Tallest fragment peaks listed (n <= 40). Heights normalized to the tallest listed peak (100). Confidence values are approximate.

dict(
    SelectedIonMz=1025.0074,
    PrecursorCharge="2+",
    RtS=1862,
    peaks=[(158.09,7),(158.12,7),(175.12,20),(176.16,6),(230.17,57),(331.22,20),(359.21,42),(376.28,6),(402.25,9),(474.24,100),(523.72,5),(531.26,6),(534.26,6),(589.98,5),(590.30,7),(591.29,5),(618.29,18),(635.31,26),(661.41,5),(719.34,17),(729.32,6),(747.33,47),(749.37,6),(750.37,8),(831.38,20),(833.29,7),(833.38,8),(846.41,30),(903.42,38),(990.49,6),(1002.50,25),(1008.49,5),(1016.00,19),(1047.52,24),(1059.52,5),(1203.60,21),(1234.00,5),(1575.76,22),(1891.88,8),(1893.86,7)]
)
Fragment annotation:
y1+ +R	175.12
y5+	534.26
y6+ +T	635.31
y10+	990.49
y11+ +G	1047.52
y13+ +GV	1203.60
y17+	1575.76
b1+ +[TMT6plex]-E	359.21
b2+ +D	474.24
b3+ +G	531.26
b4+ +S	618.29
b5+ +E	747.33
b6+ +V	846.41
b7+ +G	903.42
b8+ +V	1002.50
b9+ +G	1059.52
y1-NH3+	158.09
b5-H2O+	729.32
a1+	331.22
a4+	590.30
a5+	719.34
precursor-H2O++	1016.00
whole tag	230.17
Top hit: [TMT6plex]-EDGSEVGVGGAQVTGSNTR
ID confidence: secure
PTMs: a TMT 6/10/11-plex tag on the N-terminus
Formula: C79[13C]4H138N25[15N]O34
Error: +1.4 ppm
Cleavages seen: 12 of 18
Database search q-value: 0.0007
Precursor neutral mass: 2048.000 Da
Order not fixed by the main ion series: G10-V13, G15-T18

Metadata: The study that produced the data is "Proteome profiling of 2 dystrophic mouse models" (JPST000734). The sample derives from Mus musculus. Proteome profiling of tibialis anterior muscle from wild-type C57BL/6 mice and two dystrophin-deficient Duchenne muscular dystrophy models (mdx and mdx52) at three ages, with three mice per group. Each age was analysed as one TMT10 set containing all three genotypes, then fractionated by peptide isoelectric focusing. Experimental condition: strain: C57BL/6 background; material: tibialis anterior muscle; health: mixed: healthy and Duchenne muscular dystrophy models; time: 16 weeks of age; multiplexed genotypes: wild type, mdx, mdx52 (3 mice each); fraction: IEF fraction 17. Protease: trypsin. Acquisition: HCD on Q Exactive.